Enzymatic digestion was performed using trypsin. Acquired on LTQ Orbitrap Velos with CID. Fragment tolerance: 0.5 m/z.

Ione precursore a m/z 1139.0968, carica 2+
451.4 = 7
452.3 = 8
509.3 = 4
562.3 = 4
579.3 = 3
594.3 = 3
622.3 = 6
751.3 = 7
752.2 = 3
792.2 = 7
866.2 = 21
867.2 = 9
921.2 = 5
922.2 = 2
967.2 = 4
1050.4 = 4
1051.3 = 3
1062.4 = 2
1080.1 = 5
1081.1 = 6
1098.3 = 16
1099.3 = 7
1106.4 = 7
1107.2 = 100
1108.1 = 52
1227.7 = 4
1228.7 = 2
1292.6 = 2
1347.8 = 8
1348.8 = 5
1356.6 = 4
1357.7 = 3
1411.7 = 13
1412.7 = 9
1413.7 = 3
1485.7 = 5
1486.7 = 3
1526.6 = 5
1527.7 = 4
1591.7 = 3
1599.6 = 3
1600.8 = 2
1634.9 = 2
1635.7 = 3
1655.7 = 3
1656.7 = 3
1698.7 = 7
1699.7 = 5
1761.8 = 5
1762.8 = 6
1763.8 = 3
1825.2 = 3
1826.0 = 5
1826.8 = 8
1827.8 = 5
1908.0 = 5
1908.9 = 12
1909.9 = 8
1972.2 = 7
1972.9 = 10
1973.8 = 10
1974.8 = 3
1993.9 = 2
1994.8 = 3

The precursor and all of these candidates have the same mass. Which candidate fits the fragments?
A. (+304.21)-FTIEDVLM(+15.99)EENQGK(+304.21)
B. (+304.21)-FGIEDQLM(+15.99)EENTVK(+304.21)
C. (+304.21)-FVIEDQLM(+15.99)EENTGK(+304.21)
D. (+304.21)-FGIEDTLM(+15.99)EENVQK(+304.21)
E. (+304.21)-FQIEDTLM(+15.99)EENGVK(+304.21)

The answer is D. Matches among the b and y ions: 5 for A, 12 for B, 4 for C, 22 for D and 4 for E.

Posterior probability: 99%
What each peak is:
451.4  y1
452.3  b1
509.3  b2
562.3  y2-NH3
579.3  y2
594.3  a3
622.3  b3
751.3  b4
752.2  b4 isotope
866.2  b5
867.2  b5 isotope
1050.4  y6
1051.3  y6 isotope
1062.4  b7-H2O
1227.7  b8
1228.7  b8 isotope
1292.6  y8-H2O
1356.6  b9
1357.7  b9 isotope
1411.7  y9
1412.7  y9 isotope
1485.7  b10
1486.7  b10 isotope
1526.6  y10
1527.7  y10 isotope
1599.6  b11
1600.8  b11 isotope
1655.7  y11
1656.7  y11 isotope
1698.7  b12
1699.7  b12 isotope
1826.0  y13
1826.8  b13
1827.8  b13 isotope